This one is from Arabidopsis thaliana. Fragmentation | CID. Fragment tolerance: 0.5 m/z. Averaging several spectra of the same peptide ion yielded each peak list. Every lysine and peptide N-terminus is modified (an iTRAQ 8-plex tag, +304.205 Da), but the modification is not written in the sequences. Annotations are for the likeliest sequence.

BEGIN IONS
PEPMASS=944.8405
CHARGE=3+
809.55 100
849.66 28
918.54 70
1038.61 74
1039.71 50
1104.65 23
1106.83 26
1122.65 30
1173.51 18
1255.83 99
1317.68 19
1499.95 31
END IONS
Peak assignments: b4 = 809.55
Possible identities:
1) LDYLTKPSLFEDFGFFER (prob. 0.60)